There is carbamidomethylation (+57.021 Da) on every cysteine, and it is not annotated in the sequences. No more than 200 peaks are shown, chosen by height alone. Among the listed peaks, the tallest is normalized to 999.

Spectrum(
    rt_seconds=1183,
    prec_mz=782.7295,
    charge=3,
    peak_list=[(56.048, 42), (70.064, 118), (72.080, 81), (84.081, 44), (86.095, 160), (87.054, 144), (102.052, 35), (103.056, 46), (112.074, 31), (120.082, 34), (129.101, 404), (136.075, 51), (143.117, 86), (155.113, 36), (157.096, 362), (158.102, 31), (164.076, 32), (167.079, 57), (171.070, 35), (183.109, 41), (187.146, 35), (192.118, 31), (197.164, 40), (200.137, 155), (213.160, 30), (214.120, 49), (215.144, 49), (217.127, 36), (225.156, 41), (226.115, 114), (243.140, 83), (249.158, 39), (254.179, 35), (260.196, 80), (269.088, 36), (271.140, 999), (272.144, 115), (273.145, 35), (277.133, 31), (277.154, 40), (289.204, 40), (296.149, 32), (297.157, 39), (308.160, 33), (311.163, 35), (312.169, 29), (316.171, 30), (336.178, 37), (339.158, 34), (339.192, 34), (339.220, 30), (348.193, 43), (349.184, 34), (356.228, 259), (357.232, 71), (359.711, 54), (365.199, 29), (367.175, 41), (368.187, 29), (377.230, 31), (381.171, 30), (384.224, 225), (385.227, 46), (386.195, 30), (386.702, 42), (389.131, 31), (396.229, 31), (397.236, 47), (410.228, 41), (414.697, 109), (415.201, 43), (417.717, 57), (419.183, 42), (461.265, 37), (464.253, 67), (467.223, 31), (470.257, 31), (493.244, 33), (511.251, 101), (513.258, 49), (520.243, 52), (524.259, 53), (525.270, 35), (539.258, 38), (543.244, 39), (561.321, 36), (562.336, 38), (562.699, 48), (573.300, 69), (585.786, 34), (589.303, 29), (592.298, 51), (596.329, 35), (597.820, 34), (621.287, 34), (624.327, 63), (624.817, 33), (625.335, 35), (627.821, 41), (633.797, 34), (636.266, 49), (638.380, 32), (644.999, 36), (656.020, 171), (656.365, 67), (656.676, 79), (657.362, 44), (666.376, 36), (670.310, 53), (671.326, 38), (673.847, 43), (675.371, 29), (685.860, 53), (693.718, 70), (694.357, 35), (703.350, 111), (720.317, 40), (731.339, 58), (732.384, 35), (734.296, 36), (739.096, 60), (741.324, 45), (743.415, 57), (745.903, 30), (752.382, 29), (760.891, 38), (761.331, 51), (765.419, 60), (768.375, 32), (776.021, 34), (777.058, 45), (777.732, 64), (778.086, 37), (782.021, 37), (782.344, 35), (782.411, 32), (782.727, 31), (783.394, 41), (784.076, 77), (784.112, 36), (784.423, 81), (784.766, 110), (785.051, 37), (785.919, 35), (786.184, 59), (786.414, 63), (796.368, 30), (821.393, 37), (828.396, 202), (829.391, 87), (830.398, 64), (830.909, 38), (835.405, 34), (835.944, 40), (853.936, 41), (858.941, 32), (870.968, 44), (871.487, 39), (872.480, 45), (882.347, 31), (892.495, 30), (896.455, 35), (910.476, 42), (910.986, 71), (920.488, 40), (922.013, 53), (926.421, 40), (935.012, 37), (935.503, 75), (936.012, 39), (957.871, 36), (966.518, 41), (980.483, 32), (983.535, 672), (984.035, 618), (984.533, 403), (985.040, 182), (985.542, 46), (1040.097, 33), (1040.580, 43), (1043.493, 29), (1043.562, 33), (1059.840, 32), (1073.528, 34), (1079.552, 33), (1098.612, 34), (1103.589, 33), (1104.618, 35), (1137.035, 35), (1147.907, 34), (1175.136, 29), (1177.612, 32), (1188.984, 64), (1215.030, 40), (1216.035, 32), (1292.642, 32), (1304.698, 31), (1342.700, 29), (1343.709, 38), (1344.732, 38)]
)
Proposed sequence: KEDFPFALEVQTLPPTCEPK, 90%
Modified residues: only the fixed ones; Precursor mass error: +2.3 ppm; Bonds covered: 7 of 19; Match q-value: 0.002; Stretches of unproven order: K1-F4, P5-A7, L8-E9, Q11-T12, P15-K20
Peak assignments: 70.06: P immonium, 72.08: V immonium, 84.08: K-17 immonium, 86.10: L/I immonium, 120.08: F immonium, 129.10: y1-18, 414.70: y7(2+), 415.20: y7(2+) 13C, 513.26: y9-17(2+), 520.24: b4, 539.26: b9(2+), 585.79: y10(2+), 694.36: b12-18(2+), 703.35: b12(2+), 731.34: y6, 777.06: parent-17(3+), 782.73: parent(3+), 828.40: y7, 835.41: b7, 1043.49: b18-17(2+)

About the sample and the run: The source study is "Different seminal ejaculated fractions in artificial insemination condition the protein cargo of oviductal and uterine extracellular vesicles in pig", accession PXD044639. The sample comes from Sus scrofa domesticus. Sows were inseminated with one of three cumulative boar ejaculate fractions (F1 sperm-rich fraction; F2 F1 plus intermediate fraction; F3 F2 plus post-sperm-rich fraction) or left non-inseminated as controls, with five sows per group. Six days later, extracellular vesicles were isolated from oviductal and uterine flushings and their protein cargo was profiled. These runs appear to be oviductal samples, with the four groups coded A–D. For digestion, trypsin was used. Spectra were acquired by CID fragmentation.